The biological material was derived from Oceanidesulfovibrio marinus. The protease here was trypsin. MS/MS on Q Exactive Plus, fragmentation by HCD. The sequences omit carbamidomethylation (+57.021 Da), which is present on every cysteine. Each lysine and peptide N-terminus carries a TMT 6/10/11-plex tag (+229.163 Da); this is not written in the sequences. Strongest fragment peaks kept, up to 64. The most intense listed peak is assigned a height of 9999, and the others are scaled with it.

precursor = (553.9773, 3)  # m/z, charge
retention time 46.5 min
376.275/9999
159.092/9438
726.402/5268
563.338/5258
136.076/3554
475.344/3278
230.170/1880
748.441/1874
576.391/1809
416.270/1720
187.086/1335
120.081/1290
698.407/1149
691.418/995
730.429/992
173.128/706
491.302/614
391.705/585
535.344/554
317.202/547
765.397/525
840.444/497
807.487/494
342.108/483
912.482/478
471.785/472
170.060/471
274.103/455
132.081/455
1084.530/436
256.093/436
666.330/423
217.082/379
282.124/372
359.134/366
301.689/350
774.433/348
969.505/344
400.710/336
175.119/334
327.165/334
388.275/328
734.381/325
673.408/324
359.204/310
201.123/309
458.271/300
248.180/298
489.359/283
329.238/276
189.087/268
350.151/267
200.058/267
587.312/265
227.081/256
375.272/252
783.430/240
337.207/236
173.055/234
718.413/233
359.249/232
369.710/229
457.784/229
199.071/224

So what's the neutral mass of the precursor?
That works out to 1658.910 Da: (m/z − 1.00728) × 3.

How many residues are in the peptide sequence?
Residues: 10.

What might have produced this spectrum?
1) SVFYWGDTVK, near certain

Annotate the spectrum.
| m/z | ion |
|---|---|
| 376.28 | y1 |
| 475.34 | y2 |
| 576.39 | y3 |
| 691.42 | y4 |
| 748.44 | y5 |
| 317.20 | b1 |
| 416.27 | b2 |
| 563.34 | b3 |
| 726.40 | b4 |
| 912.48 | b5 |
| 969.51 | b6 |
| 1084.53 | b7 |
| 359.25 | y1-NH3 |
| 673.41 | y4-H2O |
| 337.21 | y4-H2O 2+ |
| 730.43 | y5-H2O |
| 388.28 | a2 |
| 535.34 | a3 |
| 698.41 | a4 |
| 173.06 | int(GD) |
| 173.13 | int(TV-CO) |
| 189.09 | int(DT-CO) |
| 199.07 | int(DT-H2O) |
| 201.12 | int(TV) |
| 217.08 | int(DT) |
| 256.09 | int(GDT-H2O) |
| 274.10 | int(GDT) |
| 350.15 | int(YW) |
| 359.13 | int(WGD) |
| 120.08 | immonium F |
| 136.08 | immonium Y |
| 159.09 | immonium W |
| 230.17 | whole tag |

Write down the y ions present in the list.
y1, y2, y3, y4 and y5.

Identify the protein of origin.
Type I-E CRISPR-associated protein Cse2/CasB (casB, A0ABX6NBQ0), residues 145 to 154.

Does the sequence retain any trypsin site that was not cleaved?
Missed cleavages: none.

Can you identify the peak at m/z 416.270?
The ion at m/z 416.270 is b2, corresponding to the first 2 residues (SV), charge 1+.